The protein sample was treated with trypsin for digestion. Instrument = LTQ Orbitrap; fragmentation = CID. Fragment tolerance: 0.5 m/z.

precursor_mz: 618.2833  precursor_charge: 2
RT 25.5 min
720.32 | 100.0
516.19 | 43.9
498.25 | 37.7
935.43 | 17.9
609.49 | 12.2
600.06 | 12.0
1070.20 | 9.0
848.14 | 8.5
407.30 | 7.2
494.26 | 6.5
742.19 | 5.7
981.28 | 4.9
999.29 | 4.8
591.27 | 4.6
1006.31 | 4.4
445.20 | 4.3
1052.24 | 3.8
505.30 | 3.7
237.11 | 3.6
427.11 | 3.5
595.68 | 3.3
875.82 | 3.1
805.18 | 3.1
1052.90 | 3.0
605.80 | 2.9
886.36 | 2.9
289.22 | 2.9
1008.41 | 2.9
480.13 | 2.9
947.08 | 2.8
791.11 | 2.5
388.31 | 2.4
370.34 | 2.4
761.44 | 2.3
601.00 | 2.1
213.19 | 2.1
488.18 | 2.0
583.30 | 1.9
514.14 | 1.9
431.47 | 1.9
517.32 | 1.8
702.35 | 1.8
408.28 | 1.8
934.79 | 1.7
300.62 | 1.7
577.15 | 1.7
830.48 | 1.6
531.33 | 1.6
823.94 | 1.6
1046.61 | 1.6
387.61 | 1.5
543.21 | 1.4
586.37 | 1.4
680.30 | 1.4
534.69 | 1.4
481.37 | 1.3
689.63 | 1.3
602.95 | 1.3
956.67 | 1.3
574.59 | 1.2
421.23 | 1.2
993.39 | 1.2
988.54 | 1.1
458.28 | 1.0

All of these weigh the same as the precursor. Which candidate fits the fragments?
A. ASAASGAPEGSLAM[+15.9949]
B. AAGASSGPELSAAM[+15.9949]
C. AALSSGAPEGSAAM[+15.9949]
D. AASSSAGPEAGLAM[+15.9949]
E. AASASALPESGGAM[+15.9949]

A fits best. Matched ions (b and y): 14 for A, 5 for B, 3 for C, 7 for D and 7 for E.

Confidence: 99%
Interpreted peaks:
237.11 y2
494.26 y5
720.32 y7
848.14 y9
935.43 y10
1006.31 y11
388.31 b5
445.20 b6
516.19 b7
742.19 b9
886.36 b11
999.29 b12
1070.20 b13
427.11 b6-H2O
498.25 b7-H2O
981.28 b12-H2O
488.18 a7
609.49 parent-H2O++
517.32 b7 M+1